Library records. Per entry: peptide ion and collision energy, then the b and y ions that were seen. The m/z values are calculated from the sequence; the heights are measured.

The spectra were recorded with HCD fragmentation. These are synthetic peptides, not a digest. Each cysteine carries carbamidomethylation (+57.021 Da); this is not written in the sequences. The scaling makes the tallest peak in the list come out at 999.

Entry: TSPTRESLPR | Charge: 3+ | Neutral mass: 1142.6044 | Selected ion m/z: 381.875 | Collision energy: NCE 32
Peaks
#1 175.119:110 y1
#2 189.087:100 b2
#3 272.172:90 y2
#4 379.219:40 y6(2+)
#5 385.256:20 y3
#6 429.743:290 y7(2+)
#7 472.288:60 y4
#8 478.270:999 y8(2+)
#9 521.786:160 y9(2+)
#10 601.330:50 y5

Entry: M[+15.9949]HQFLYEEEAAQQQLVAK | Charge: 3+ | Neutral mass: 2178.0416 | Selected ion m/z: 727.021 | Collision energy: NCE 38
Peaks
#1 147.113:430 y1
#2 218.150:709 y2
#3 285.102:589 b2
#4 317.218:420 y3
#5 337.160:30 b5(2+)
#6 413.160:480 b3
#7 430.302:310 y4
#8 483.213:90 b7(2+)
#9 547.734:90 b8(2+)
#10 558.361:160 y5
#11 560.229:729 b4
#12 612.255:50 b9(2+)
#13 673.313:999 b5
#14 686.420:280 y6
#15 814.478:240 y7
#16 836.376:599 b6
#17 885.515:320 y8
#18 956.552:160 y9
#19 965.419:400 b7
#20 1085.595:40 y10
#21 1094.461:240 b8
#22 1223.504:30 b9

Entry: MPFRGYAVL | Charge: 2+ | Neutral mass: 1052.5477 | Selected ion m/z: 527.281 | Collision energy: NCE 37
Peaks
#1 132.102:340 y1
#2 229.101:10 b2
#3 231.170:120 y2
#4 376.169:20 b3
#5 376.681:30 b6(2+)
#6 412.200:20 b7(2+)
#7 532.270:90 b4
#8 589.292:30 b5
#9 678.393:30 y6
#10 752.355:220 b6
#11 823.392:999 b7
#12 825.462:140 y7
#13 922.515:539 y8

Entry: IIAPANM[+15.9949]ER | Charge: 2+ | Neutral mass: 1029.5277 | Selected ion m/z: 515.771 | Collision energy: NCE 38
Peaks
#1 175.119:185 y1
#2 227.175:956 b2
#3 298.213:71 b3
#4 304.162:57 y2
#5 367.169:999 y6(2+)
#6 402.687:71 y7(2+)
#7 451.197:43 y3
#8 565.240:271 y4
#9 636.277:514 y5
#10 733.330:614 y6
#11 804.367:471 y7
#12 917.451:57 y8

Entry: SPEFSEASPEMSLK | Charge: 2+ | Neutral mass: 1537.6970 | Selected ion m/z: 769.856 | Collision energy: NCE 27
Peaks
#1 147.113:90 y1
#2 185.092:410 b2
#3 260.197:70 y2
#4 314.135:909 b3
#5 347.229:170 y3
#6 461.203:380 b4
#7 478.269:130 y4
#8 548.235:140 b5
#9 607.312:20 y5
#10 613.292:20 y11(2+)
#11 677.278:130 b6
#12 677.813:20 y12(2+)
#13 704.365:559 y6
#14 726.340:440 y13(2+)
#15 748.315:160 b7
#16 791.397:559 y7
#17 835.347:100 b8
#18 862.434:569 y8
#19 932.400:10 b9
#20 991.477:380 y9
#21 1061.442:50 b10
#22 1078.509:999 y10
#23 1192.483:30 b11
#24 1225.577:569 y11
#25 1279.515:20 b12
#26 1354.620:250 y12
#27 1392.599:10 b13

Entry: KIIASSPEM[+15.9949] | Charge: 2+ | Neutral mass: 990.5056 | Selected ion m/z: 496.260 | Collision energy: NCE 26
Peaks
#1 166.053:889 y1
#2 242.186:70 b2
#3 295.096:80 y2
#4 355.270:320 b3
#5 392.149:999 y3
#6 413.737:10 b8(2+)
#7 426.307:290 b4
#8 479.181:569 y4
#9 513.340:370 b5
#10 566.213:140 y5
#11 600.372:490 b6
#12 637.250:240 y6
#13 697.424:60 b7
#14 750.334:100 y7
#15 826.467:729 b8

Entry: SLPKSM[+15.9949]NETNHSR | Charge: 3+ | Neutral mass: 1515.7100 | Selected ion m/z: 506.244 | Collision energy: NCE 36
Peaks
#1 175.119:294 y1
#2 201.123:317 b2
#3 262.151:517 y2
#4 399.210:505 y3
#5 513.253:505 y4
#6 546.230:259 y9(2+)
#7 610.278:776 y10(2+)
#8 614.300:835 y5
#9 658.804:999 y11(2+)
#10 743.343:552 y6
#11 857.386:611 y7
#12 1004.421:306 y8
#13 1091.453:517 y9

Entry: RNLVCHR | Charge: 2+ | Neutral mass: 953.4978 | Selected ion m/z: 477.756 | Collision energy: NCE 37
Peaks
#1 175.119:999 y1
#2 242.156:20 b4(2+)
#3 271.151:40 b2
#4 312.178:110 y2
#5 384.235:80 b3
#6 390.700:70 b6(2+)
#7 399.706:70 y6(2+)
#8 472.209:130 y3
#9 483.304:250 b4
#10 571.277:170 y4
#11 643.334:370 b5
#12 684.361:210 y5
#13 780.393:270 b6
#14 798.404:330 y6

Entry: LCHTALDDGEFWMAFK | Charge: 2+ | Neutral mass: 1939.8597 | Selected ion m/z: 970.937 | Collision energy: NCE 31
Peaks
#1 147.113:789 y1
#2 274.122:230 b2
#3 294.181:999 y2
#4 365.218:979 y3
#5 411.181:939 b3
#6 496.259:759 y4
#7 512.229:599 b4
#8 583.266:290 b5
#9 682.338:240 y5
#10 696.350:250 b6
#11 829.407:370 y6
#12 834.380:679 y14(2+)
#13 1015.471:779 y8
#14 1112.468:330 b10
#15 1245.525:729 y10
#16 1259.536:310 b11
#17 1358.609:310 y11
#18 1429.646:290 y12
#19 1530.693:400 y13